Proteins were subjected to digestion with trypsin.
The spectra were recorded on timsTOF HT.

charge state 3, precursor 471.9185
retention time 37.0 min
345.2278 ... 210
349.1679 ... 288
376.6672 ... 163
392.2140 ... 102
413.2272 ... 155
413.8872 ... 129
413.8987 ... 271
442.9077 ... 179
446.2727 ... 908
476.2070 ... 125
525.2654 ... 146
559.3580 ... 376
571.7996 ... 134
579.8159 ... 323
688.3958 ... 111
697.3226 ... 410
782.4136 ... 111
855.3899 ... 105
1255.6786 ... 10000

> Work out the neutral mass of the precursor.
A neutral mass of 1412.734 Da follows from (m/z − 1.00728) × 3.

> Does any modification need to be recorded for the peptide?
No, none to report.

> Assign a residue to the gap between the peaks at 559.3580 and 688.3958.
gap=129.0378; residue=glutamate (E); residue mass=129.0426

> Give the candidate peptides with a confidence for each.
SAPERGQELTIGR
Confidence: very strong, 99%

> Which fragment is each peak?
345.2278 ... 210 y3
349.1679 ... 288 unknown
376.6672 ... 163 unknown
392.2140 ... 102 unknown
413.2272 ... 155 unknown
413.8872 ... 129 unknown
413.8987 ... 271 unknown
442.9077 ... 179 y12+++
446.2727 ... 908 y4
476.2070 ... 125 unknown
525.2654 ... 146 unknown
559.3580 ... 376 y5
571.7996 ... 134 unknown
579.8159 ... 323 y10++
688.3958 ... 111 y6
697.3226 ... 410 internal PERGQE
782.4136 ... 111 unknown
855.3899 ... 105 b8
1255.6786 ... 10000 y11